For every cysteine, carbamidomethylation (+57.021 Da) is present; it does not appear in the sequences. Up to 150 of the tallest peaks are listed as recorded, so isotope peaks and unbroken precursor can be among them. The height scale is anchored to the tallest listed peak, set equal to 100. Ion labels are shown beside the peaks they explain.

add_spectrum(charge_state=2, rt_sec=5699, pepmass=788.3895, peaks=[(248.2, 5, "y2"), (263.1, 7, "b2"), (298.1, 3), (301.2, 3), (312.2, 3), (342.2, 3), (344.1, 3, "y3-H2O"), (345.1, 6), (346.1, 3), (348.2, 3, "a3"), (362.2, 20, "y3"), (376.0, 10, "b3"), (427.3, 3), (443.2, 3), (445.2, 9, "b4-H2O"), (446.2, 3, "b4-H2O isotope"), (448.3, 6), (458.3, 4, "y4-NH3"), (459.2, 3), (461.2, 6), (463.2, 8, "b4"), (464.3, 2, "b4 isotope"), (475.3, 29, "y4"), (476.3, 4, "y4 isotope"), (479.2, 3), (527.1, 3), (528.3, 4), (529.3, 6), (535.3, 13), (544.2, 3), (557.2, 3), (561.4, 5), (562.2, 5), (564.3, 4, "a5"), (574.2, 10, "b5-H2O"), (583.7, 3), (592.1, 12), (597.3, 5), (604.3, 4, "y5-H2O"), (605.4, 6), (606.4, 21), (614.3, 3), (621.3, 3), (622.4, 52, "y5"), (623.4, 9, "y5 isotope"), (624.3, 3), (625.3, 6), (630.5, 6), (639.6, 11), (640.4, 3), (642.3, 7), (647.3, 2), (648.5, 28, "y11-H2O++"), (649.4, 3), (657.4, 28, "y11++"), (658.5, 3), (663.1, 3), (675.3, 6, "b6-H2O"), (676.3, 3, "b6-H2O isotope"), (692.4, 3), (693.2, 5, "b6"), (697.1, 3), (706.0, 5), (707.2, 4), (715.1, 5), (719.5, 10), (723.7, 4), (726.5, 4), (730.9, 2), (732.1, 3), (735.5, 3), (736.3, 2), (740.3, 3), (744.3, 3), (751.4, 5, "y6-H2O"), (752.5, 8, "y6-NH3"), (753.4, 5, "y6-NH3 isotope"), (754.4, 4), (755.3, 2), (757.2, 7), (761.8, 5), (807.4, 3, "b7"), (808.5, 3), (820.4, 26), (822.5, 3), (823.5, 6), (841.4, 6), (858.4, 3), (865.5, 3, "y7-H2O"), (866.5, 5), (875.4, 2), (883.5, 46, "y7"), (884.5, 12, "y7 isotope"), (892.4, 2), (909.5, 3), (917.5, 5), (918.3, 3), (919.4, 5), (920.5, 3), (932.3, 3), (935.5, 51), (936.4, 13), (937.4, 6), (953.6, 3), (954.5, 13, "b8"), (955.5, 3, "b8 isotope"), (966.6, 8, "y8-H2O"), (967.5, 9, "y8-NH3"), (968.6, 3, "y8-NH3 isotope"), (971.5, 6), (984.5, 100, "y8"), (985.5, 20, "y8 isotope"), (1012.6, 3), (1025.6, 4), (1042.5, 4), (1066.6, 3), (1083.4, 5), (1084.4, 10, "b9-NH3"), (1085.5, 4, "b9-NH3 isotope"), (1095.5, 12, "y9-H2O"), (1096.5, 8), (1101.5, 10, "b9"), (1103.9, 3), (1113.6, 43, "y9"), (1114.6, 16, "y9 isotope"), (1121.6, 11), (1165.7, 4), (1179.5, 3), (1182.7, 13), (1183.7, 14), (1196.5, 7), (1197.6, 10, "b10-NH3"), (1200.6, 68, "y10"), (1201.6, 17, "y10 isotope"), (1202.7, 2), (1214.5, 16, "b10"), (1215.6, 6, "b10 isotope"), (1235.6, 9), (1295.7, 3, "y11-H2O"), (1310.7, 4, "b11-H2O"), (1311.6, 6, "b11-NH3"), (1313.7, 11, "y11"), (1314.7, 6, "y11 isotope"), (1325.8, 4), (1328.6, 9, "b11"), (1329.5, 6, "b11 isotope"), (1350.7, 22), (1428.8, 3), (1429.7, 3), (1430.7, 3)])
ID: FDLSETNFFLNTK
Posterior probability: 0.99
Intensity explained: 58%
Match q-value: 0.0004
Neutral mass: 1574.764 Da
Residues the ladder does not order: F1-D2, T12-K13

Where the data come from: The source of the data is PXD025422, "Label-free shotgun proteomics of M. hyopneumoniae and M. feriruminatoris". The study's record names Mesomycoplasma hyopneumoniae 232 and Mycoplasma feriruminatoris. Experimental condition: strain: 232; material: cells; medium: Hayflick medium without glucose with 0.5% sodium pyruvate; time: 48 h growth. Proteins were proteolysed with trypsin. Spectra were acquired by CID fragmentation; the instrument was LTQ Orbitrap Velos. Fragments were measured at unit resolution, so match them within 0.5 m/z.